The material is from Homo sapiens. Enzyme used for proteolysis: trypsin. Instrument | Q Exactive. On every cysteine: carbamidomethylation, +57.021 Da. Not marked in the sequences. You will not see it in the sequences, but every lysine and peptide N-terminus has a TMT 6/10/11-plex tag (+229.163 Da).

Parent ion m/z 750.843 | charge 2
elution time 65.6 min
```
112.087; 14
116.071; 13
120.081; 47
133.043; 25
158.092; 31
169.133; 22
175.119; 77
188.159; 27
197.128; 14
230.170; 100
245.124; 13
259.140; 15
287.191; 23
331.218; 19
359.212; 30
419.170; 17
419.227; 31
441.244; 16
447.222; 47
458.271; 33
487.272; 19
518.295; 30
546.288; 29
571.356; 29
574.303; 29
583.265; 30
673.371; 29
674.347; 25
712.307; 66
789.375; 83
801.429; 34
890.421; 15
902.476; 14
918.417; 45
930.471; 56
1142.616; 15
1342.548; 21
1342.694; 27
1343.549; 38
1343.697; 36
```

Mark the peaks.
mz,ion
175.119,y1
583.265,y4
712.307,y5
287.191,b1
447.222,b2
546.288,b3
674.347,b4
789.375,b5
918.417,b6
158.092,y1-NH3
259.140,y2-NH3
419.170,y3-NH3
419.227,a2
518.295,a3
890.421,a6
112.087,imm(R-NH3)
120.081,imm(F)
133.043,imm(C(cam))
230.170,intact tag

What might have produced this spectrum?
GCVQDEFCTR (near certain)